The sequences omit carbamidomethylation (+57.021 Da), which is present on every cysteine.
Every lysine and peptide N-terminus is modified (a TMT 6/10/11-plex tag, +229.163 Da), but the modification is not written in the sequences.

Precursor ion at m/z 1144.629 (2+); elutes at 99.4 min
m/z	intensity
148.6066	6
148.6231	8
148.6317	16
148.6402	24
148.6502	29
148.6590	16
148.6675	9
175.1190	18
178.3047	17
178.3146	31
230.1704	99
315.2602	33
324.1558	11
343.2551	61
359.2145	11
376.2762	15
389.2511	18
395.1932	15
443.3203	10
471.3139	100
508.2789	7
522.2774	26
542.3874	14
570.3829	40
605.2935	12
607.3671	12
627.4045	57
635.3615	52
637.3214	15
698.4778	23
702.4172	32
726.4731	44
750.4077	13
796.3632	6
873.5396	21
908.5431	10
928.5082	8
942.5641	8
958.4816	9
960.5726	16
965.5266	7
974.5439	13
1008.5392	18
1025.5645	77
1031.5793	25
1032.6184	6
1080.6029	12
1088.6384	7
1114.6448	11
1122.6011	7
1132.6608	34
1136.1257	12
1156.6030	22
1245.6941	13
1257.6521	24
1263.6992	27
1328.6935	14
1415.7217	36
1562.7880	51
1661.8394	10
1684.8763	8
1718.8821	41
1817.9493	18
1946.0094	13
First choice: IQVGVFSATMPPEALEITR
Match probability: 99%
PTMs: only the fixed ones; Elemental formula: C100[13C]4H171N24[15N]O30S; Monoisotopic mass: 2287.2449 Da; Explained intensity: 72%; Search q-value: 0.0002; Order not fixed by the main ion series: P12-E13, A14-E16, I17-T18
Fragment ions:
y1 +R	175.1190
y3 +IT	389.2511
y6 +ALE	702.4172
y8 +PE	928.5082
y9 +P	1025.5645
y10 +M	1156.6030
y11 +T	1257.6521
y12 +A	1328.6935
y13 +S	1415.7217
y14 +F	1562.7880
y16 +GV	1718.8821
y17 +V	1817.9493
y18 +Q	1946.0094
b1 +I	343.2551
b2 +Q	471.3139
b3 +V	570.3829
b4 +G	627.4045
b5 +V	726.4731
b6 +F	873.5396
b7 +S	960.5726
b9 +AT	1132.6608
b10 +M	1263.6992
y9-NH3	1008.5392
b7-H2O	942.5641
b9-H2O	1114.6448
b10-H2O	1245.6941
a1	315.2602
a2	443.3203
a3	542.3874
a5	698.4778
precursor-NH3++	1136.1257
internal PPE	324.1558
internal PPEA	395.1932
internal PPEAL	508.2789
internal PPEALE	637.3214
intact tag	230.1704

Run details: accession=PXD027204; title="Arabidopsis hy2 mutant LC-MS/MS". Sample species: Arabidopsis thaliana. Recorded for this sample: strain: Col-4; material: seedlings; genotype: wild type; medium: half-strength Murashige and Skoog, 1% sucrose, agar; fraction: 5. Proteins were subjected to digestion with trypsin. Instrument: Orbitrap Fusion Lumos; fragmentation: HCD.